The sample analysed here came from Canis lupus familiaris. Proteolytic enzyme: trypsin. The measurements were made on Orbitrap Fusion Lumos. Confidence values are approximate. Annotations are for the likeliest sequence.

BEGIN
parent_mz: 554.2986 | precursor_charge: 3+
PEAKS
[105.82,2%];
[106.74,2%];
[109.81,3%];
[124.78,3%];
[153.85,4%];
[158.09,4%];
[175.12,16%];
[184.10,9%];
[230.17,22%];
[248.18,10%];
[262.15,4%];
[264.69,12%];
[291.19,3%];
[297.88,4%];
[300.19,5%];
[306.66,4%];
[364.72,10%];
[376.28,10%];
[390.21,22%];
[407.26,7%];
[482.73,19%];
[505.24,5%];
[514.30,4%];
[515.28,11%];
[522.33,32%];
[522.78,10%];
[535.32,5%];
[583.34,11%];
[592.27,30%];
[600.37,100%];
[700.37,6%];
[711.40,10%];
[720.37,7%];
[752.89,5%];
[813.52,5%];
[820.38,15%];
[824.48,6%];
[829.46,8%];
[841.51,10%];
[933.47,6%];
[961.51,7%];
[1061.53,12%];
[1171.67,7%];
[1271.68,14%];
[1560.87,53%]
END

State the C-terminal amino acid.
That is arginine (R).

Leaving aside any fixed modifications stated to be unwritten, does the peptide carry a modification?
Yes, this peptide has a TMT 6/10/11-plex tag on the N-terminus and succinylation on K6.

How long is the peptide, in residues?
A total of 11 residues.

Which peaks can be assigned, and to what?
- y1 +R, 175.12
- y2 +S, 262.15
- y3 +Q, 390.21
- y4 +D, 505.24
- y5 +S, 592.27
- y6 +K[Succinyl], 820.38
- y7 +L, 933.47
- y8 +Q, 1061.53
- b3 +[TMT6plex]-RVD, 600.37
- b4²⁺ +Q, 364.72
- b5 +L, 841.51
- b6²⁺ +K[Succinyl], 535.32
- b8 +SD, 1271.68
- b9²⁺ +Q, 700.37
- y1-NH3, 158.09
- b3-NH3, 583.34
- b4-NH3, 711.40
- b5-NH3, 824.48
- a5, 813.52
- cleaved tag, 230.17

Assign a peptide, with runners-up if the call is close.
[TMT6plex]-RVDQLK[Succinyl]SDQSR (0.90)